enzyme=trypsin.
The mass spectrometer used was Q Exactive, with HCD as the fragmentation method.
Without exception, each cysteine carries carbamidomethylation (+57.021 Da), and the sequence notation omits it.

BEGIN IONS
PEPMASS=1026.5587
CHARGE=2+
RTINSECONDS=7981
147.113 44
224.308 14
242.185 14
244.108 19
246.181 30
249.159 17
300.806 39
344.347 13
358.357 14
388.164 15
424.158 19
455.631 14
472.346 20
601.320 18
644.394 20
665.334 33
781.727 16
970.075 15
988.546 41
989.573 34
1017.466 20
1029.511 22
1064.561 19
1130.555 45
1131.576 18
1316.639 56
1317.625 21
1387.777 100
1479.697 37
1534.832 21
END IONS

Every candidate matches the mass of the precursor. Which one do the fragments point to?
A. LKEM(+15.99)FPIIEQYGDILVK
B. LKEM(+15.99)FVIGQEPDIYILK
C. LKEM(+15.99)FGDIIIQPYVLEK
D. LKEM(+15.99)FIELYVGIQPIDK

Candidate A, LKEM(+15.99)FPIIEQYGDILVK. The matched b and y ions number 10 for A, 5 for B, 6 for C and 5 for D.

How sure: almost certain, 99%
Peaks accounted for: {"y12": 1387.777, "y1": 147.113, "b8": 988.546, "b5": 665.334, "y2": 246.181, "y13": 1534.832, "y4": 472.346, "y6": 644.394, "y9": 1064.561, "b2": 242.185}